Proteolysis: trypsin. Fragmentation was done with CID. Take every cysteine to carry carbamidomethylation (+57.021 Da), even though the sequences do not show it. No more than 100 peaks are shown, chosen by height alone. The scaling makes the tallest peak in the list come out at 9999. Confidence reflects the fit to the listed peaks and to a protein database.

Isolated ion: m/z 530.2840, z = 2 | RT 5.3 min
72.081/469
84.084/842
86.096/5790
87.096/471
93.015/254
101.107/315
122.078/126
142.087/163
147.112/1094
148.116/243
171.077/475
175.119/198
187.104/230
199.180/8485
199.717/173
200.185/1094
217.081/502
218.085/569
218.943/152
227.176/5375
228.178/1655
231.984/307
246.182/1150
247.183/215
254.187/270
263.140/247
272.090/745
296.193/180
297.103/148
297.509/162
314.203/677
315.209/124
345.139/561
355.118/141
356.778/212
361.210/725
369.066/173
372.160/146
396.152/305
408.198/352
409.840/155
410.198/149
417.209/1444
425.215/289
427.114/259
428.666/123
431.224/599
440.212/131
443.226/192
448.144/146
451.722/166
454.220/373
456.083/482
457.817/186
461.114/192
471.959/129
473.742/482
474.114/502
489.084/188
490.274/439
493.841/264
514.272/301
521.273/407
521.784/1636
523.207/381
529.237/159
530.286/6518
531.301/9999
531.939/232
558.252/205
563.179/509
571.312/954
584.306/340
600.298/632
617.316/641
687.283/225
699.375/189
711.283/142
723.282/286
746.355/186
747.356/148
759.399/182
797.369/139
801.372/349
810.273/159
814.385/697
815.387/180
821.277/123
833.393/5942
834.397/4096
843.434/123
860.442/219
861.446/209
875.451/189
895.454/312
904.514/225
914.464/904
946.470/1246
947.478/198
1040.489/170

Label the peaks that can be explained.
y1 +K at 147.11 | y2 +V at 246.18 | y3 +D at 361.21 | y5 +QQ at 617.32 | y6 +E at 746.36 | y7 +S at 833.39 | y7++ at 417.21 | y8 +L at 946.47 | y8++ at 473.74 | b2 +LL at 227.18 | b3 +S at 314.20 | b5 +EQ at 571.31 | b6 +Q at 699.38 | b7 +D at 814.39 | y5-NH3 at 600.30 | y7-H2O++ at 408.20 | b3-H2O at 296.19 | b7-NH3 at 797.37 | b8-H2O at 895.45 | a2 at 199.18 | precursor-H2O++ at 521.27 | precursor-NH3++ at 521.78 | precursor++ at 530.29 | internal SE at 217.08 | internal SEQ at 345.14 | imm(V) at 72.08 | imm(L/I) at 86.10 | imm(K) at 101.11 | y1 13C at 148.12 | a2 13C at 200.19 | b2 13C at 228.18 | y2 13C at 247.18 | b3 13C at 315.21 | y6 13C at 747.36 | b7 13C at 815.39 | y7 13C at 834.40 | y8 13C at 947.48

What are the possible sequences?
{"LLSEQQDVK": 0.90}

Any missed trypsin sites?
No missed cleavages.

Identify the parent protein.
LRRC37A/B like protein 1 C-terminal domain-containing protein (LOC100063851, A0A9L0T5T2), residues 1870 to 1878.

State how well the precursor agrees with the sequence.
By calculation the m/z is 530.2877, which means an error of -6.9 ppm.